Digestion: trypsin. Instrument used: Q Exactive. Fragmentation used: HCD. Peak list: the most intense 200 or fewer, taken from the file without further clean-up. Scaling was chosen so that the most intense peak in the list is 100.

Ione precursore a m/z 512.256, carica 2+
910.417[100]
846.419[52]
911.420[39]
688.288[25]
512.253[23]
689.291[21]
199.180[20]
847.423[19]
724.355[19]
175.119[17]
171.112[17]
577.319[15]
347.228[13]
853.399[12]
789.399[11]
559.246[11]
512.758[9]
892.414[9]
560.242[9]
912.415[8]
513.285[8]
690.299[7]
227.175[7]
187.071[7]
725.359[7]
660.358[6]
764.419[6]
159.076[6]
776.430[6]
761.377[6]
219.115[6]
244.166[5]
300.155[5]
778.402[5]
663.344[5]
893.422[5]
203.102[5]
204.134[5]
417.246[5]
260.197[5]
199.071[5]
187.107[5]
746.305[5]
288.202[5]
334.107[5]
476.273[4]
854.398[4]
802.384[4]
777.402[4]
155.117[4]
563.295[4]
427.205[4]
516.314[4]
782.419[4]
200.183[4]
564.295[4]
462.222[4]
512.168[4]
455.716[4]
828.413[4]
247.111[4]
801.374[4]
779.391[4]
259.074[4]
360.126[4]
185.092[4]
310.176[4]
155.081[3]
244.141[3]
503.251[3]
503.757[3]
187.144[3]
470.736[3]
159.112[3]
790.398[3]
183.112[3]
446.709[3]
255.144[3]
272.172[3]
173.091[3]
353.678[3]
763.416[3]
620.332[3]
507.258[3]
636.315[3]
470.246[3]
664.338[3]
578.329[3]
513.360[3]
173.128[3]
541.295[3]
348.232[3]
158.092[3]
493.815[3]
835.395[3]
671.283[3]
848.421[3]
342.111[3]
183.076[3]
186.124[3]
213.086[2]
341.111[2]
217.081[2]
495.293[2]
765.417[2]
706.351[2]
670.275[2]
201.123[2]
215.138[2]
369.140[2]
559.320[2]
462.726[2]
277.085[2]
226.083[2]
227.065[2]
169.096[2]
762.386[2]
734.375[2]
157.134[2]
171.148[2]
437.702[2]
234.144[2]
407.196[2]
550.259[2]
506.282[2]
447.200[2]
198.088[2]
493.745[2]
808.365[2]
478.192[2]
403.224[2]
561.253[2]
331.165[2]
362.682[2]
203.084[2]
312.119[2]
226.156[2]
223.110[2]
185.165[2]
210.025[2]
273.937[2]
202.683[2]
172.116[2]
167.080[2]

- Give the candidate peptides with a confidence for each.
  * IGEM(+15.99)TESIK | 0.99

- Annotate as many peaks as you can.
  260.20 = y2; 347.23 = y3; 476.27 = y4; 577.32 = y5; 724.36 = y6; 362.68 = y6++; 853.40 = y7; 427.21 = y7++; 910.42 = y8; 455.72 = y8++; 171.11 = b2; 300.16 = b3; 660.36 = y6-CH4SO; 706.35 = y6-H2O; 353.68 = y6-H2O++; 789.40 = y7-CH4SO; 835.40 = y7-H2O; 846.42 = y8-CH4SO; 892.41 = y8-H2O; 446.71 = y8-H2O++; 746.31 = b7-H2O; 503.25 = p-H2O++; 512.25 = p++; 334.11 = GEM(+15.99) internal; 172.12 = b2 iso1; 348.23 = y3 iso1; 503.76 = p-H2O++ iso1; 512.76 = p++ iso1; 725.36 = y6 iso1; 790.40 = y7-CH4SO iso1; 847.42 = y8-CH4SO iso1; 848.42 = y8-CH4SO iso2; 854.40 = y7 iso1; 893.42 = y8-H2O iso1; 911.42 = y8 iso1

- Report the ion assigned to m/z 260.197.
  It is y2 at m/z 260.197: the last 2 residues (IK), charge 1+.

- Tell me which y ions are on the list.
  y2, y3, y4, y5, y6, y7 and y8.

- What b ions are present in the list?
  b2 and b3.

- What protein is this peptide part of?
  NAD(P)H-quinone oxidoreductase subunit H, chloroplastic (ndhH, Q3C1P8, Nicotiana sylvestris), residues 265 to 273.